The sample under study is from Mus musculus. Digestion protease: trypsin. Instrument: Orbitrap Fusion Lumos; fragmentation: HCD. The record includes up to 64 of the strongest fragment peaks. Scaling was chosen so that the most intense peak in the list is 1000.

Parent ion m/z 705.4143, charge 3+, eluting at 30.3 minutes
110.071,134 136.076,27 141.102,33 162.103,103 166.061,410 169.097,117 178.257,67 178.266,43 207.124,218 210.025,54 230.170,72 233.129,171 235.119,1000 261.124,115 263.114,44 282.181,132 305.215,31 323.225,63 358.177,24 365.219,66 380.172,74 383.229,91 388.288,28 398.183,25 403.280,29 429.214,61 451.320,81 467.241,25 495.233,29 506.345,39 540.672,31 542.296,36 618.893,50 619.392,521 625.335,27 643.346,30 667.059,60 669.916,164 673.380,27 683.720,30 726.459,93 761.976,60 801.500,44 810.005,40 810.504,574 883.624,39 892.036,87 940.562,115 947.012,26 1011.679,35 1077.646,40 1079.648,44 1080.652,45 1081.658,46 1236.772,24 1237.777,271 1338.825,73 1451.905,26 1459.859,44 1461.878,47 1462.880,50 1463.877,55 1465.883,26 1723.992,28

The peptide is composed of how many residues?
13 residues.

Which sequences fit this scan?
PHPYPALTPEQK(tmtpro)K(tmtpro)
Confidence in the match: firm

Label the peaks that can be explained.
imm. H: 110.071
imm. Y: 136.076
internal PA-CO: 141.102
internal PA: 169.097
a2: 207.124
internal PY-CO: 233.129
b2: 235.119
internal PY: 261.124
internal PAL: 282.181
intact tag: 305.215
internal PYP: 358.177
internal PALT: 383.229
internal HPY: 398.183
internal PYPA: 429.214
y1: 451.320
a4: 467.241
b4: 495.233
y3++: 506.345
internal PYPAL: 542.296
y5++: 619.392
internal PYPALT: 643.346
y6++: 669.916
y7++: 726.459
y8++: 761.976
y9-H2O++: 801.500
y9++: 810.504
y2: 883.624
y10++: 892.036
y11++: 940.562
y3: 1011.679
y5: 1237.777
y6: 1338.825
y7: 1451.905

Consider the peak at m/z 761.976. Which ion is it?
Assignment for m/z 761.976: y8++, i.e. the last 8 residues (ALTPEQKK), charge 2+.

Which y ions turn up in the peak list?
y1, y2, y3, y5, y6, y7, y8, y9, y10 and y11.